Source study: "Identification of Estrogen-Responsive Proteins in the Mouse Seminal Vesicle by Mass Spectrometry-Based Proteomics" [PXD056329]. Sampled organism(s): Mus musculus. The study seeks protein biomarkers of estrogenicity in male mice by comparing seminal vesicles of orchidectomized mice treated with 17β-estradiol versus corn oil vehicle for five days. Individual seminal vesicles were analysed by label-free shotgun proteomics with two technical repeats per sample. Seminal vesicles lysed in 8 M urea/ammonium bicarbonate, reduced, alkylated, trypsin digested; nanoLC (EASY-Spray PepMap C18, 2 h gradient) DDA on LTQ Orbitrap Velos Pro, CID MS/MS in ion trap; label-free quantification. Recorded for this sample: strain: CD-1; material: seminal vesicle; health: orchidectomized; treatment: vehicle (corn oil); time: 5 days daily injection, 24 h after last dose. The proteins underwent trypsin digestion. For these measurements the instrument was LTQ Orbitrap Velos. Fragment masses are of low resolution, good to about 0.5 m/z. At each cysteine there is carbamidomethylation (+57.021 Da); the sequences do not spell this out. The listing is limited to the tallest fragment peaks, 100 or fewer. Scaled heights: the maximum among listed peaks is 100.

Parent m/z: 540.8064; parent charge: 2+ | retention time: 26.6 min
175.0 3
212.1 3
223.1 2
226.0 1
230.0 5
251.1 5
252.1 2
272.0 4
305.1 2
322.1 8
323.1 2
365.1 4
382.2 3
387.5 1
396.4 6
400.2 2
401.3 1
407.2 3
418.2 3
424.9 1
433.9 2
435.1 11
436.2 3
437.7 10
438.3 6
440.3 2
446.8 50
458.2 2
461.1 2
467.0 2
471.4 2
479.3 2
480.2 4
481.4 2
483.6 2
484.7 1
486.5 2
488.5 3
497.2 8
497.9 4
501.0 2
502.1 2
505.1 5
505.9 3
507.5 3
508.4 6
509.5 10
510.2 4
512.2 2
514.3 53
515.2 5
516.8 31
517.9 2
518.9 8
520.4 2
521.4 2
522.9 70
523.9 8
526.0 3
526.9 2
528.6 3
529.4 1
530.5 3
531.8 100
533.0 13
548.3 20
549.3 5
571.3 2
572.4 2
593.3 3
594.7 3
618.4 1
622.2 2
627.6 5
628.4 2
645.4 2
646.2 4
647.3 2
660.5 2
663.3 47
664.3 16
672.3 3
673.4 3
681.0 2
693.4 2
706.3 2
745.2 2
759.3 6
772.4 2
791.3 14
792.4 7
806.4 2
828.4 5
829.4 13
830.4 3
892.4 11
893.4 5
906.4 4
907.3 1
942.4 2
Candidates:
#1 STTKDLLFR	0.99
Mods: none
Elemental formula: C48H81N13O15
Precursor error: +0.7 ppm
Cleavages seen: 8 of 8
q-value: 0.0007
From protein: Serotransferrin (Tf, Q921I1)
Location: 642-650
Taxon: Mus musculus
Precursor neutral mass: 1079.598 Da
Stretches of unproven order: none
Ions assigned: 175.0 = y1; 272.0 = b3-H2O; 322.1 = y2; 435.1 = y3; 436.2 = y3 iso1; 437.7 = y7-H2O²⁺; 446.8 = y7²⁺; 497.2 = y8²⁺; 505.1 = a5; 531.8 = p-H2O²⁺; 548.3 = y4; 549.3 = y4 iso1; 663.3 = y5; 664.3 = y5 iso1; 759.3 = b7; 791.3 = y6; 792.4 = y6 iso1; 892.4 = y7; 893.4 = y7 iso1; 906.4 = b8; 907.3 = b8 iso1